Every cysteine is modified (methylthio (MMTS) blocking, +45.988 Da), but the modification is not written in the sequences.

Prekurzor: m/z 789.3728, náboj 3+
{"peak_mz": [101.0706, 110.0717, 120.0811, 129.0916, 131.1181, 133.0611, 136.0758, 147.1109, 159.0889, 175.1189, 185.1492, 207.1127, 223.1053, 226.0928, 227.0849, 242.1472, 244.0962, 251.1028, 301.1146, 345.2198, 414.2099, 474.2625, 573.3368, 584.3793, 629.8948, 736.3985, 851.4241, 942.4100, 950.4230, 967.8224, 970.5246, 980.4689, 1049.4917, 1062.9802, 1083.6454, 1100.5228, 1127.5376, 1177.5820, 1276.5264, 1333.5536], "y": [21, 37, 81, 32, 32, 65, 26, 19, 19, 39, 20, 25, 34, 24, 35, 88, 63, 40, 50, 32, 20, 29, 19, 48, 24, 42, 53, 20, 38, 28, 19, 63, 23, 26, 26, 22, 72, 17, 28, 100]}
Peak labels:
  175.1189 y1
  950.4230 y8
  1049.4917 y9
  1177.5820 y10
  942.4100 y16++
  1062.9802 y18++
  242.1472 b2
  101.0706 Imm-Q
Assignment: LQIQCVVEDDKVGTDMLEER - 0.90
Precursor error: +0.1 ppm
Share of listed intensity explained: 18%
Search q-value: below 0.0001
Measured neutral mass: 2365.097 Da
Another precursor seems to contribute: DQGCFEDYVEGLR [z=2] - b3 301.1146, y4 474.2625, y5 573.3368, y6 736.3985, y7 851.4241, y8 980.4689, y9 1127.5376, y10 1276.5264, y11 1333.5536

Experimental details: organism=Gallus gallus. Sample conditions: strain: specific-pathogen-free White Leghorn; material: spleen; time: 4 days post-infection. Proteins were subjected to digestion with trypsin. Mass spectrometer: Q Exactive.